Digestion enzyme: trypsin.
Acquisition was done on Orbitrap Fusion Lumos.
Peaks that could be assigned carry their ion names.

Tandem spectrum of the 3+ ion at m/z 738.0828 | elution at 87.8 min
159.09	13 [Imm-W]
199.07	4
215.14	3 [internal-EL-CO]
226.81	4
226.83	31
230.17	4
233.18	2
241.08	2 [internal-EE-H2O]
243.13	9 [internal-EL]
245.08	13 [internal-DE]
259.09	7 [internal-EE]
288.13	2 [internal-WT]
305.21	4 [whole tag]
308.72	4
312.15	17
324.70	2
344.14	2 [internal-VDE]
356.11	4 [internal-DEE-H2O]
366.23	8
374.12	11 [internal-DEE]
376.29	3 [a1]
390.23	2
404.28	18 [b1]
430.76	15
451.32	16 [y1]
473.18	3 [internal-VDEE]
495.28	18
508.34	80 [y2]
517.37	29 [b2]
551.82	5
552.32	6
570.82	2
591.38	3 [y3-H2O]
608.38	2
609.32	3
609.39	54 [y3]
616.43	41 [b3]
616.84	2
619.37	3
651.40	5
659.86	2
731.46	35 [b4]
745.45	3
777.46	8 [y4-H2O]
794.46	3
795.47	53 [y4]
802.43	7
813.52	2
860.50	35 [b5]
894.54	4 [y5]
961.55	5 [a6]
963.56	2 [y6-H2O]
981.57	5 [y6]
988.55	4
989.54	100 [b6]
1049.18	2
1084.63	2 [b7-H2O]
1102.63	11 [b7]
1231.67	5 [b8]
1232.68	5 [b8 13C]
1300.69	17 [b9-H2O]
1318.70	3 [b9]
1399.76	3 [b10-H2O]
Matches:
  [+304.2071]-VIVDEELESVWTGK[+304.2071], 99%
Modified residues: a TMTpro tag on the N-terminus and a TMTpro tag on K14
Formula: C88[13C]14H164N18[15N]4O31
Calculated mass: 2211.2284 Da
Mass error: -0.8 ppm
Matched intensity: 79%
Observed mass: 2211.227 Da
Order taken from the database: none